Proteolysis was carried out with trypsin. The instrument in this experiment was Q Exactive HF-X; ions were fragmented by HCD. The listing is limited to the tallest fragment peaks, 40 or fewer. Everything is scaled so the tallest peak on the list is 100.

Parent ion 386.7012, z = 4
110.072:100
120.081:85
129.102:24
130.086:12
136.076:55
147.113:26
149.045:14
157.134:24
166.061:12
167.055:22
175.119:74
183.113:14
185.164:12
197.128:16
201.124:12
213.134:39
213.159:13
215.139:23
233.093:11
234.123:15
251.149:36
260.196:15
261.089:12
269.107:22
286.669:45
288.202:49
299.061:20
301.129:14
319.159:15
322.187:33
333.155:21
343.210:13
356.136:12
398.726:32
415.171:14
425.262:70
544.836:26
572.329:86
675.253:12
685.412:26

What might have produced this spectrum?
ALHYNMEIFHLR, probability 0.99

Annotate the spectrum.
110.072,Imm-H
120.081,Imm-F
136.076,Imm-Y
157.134,a2
175.119,y1
213.134,y3^2
233.093,int(ME-CO)
234.123,b4-H2O^2
251.149,int(LH)
261.089,int(ME)
286.669,y4^2
288.202,y2
301.129,int(HY)
322.187,b3
343.210,y5^2
398.726,y6-H2O^2
415.171,int(HYN)
425.262,y3
572.329,y4
685.412,y5

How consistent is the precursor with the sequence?
A theoretical m/z of 386.7014 puts the error at -0.6 ppm.

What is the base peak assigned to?
The ion observed at m/z 110.072 is Imm-H. It represents the immonium ion of histidine.

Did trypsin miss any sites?
None present.